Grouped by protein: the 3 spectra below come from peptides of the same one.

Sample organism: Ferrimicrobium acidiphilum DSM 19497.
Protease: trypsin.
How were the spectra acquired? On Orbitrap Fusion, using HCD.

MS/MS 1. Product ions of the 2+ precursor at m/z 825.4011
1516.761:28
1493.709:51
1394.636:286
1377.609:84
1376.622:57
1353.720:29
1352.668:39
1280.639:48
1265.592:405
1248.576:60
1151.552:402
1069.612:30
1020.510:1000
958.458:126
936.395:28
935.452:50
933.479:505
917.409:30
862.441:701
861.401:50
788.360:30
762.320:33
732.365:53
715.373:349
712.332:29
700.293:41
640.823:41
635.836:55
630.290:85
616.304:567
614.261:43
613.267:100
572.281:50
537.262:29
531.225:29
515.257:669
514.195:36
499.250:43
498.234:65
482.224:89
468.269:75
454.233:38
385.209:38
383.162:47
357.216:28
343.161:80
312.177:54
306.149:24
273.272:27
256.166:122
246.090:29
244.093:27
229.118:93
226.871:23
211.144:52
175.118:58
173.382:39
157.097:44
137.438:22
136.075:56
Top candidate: GVVENMSAFVTPGGER
Conf.: confident
Peak assignments:
157.097 b2
175.118 y1
229.118 int(VE)
244.093 int(EN)
246.090 int(NM)
256.166 b3
343.161 int(VEN)
385.209 b4
482.224 b5-NH3
498.234 y5-NH3
499.250 b5
515.257 y5
613.267 b6-NH3
616.304 y6
630.290 b6
700.293 b7-NH3
715.373 y7
788.360 b8
862.441 y8
933.479 y9
1020.510 y10
1151.552 y11
1248.576 y12-NH3
1265.592 y12
1376.622 y13-H2O
1377.609 y13-NH3
1394.636 y13
1493.709 y14

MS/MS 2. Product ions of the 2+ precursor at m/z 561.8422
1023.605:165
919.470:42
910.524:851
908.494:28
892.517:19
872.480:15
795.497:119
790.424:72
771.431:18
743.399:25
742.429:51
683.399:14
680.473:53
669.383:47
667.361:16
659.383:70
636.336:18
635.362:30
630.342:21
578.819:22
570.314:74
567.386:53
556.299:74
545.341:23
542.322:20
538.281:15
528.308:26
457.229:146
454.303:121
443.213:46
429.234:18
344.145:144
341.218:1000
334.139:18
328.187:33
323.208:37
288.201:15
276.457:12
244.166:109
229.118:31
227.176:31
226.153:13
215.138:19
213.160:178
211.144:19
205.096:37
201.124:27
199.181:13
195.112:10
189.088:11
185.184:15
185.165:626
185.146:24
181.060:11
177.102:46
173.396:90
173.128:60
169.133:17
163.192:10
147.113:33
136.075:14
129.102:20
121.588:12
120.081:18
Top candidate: VIDDLILPPK
Conf.: confident
Peak assignments:
129.102 y1-H2O
147.113 y1
185.165 a2
195.112 int(PP)
199.181 int(LI-CO)
201.124 int(ID-CO)
211.144 int(LP)
213.160 b2
226.153 y2-H2O
227.176 int(LI)
229.118 int(ID)
244.166 y2
323.208 y3-H2O
328.187 b3
341.218 y3
344.145 int(IDD)
443.213 b4
454.303 y4
457.229 int(IDDL)
556.299 b5
567.386 y5
669.383 b6
680.473 y6
795.497 y7
892.517 y8-H2O
910.524 y8
1023.605 y9

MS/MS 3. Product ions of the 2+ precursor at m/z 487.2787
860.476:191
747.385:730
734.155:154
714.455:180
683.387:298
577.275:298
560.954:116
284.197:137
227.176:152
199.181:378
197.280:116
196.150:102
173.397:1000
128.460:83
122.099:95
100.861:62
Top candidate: LLGLASM(ox)PR
Conf.: confident
Peak assignments:
199.181 a2
227.176 b2
284.197 b3
577.275 y5
683.387 y7-CH4SO
747.385 y7
860.476 y8

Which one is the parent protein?
Iron-sulfur cluster carrier protein (minD, A0A0D8FSW5).

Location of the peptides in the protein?
LLGLASMPR (161-169), VIDDLILPPK (170-179), GVVENMSAFVTPGGER (278-293).

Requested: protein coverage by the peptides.
9% coverage, from 35 of 371 residues.